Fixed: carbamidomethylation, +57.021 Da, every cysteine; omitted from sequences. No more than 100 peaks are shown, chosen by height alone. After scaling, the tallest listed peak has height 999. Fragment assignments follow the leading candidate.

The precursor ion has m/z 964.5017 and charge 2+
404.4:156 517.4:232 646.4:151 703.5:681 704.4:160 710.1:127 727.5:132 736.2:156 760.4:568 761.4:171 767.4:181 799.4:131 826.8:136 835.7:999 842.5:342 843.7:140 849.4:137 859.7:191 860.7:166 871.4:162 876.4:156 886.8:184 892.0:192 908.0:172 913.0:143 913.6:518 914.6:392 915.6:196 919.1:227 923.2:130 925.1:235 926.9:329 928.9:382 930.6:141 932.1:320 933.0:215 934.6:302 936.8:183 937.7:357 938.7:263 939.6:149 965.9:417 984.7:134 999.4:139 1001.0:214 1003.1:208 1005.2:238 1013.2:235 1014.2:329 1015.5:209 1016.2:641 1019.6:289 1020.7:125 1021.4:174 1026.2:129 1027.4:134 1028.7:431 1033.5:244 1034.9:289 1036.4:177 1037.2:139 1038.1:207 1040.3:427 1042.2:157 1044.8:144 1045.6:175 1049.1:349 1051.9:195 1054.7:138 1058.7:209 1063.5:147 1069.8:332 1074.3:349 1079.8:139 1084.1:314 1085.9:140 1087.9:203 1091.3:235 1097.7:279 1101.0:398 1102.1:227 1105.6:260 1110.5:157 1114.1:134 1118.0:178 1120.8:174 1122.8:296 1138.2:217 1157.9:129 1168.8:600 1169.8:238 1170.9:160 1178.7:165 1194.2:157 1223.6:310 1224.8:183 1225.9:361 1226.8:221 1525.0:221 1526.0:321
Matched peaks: 404.4 is y3, 517.4 is y4, 646.4 is y5, 703.5 is y6, 704.4 is y6 13C, 760.4 is y7, 761.4 is y7 13C, 842.5 is b8, 843.7 is b8 13C, 859.7 is y8, 886.8 is y18 2+, 913.6 is b9, 1015.5 is y10, 1069.8 is b11, 1157.9 is y12, 1168.8 is b12, 1169.8 is b12 13C, 1225.9 is b13, 1226.8 is b13 13C, 1525.0 is b16
Candidate: [Carbamyl]-LSVEEAVAAGVVGGEIQEK (confidence 0.90)
PTMs: carbamylation on the N-terminus; Elemental formula: C82H138N22O31; Monoisotopic mass: 1926.9898 Da; Intensity explained: 24%; Bonds covered: 10 of 18; From protein: Epiplakin (EPPK1, P58107); Protein's organism: Homo sapiens

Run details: Sample origin: Homo sapiens. The sample: strain: 38HK (HPV38 E6/E7-transformed keratinocytes); material: nuclear protein extract; extract: tandem affinity purification (IgG then calmodulin). Peptides were generated by digestion with trypsin. Acquisition: CID on LTQ Orbitrap Elite. Fragments were measured at unit resolution, so match them within 0.5 m/z.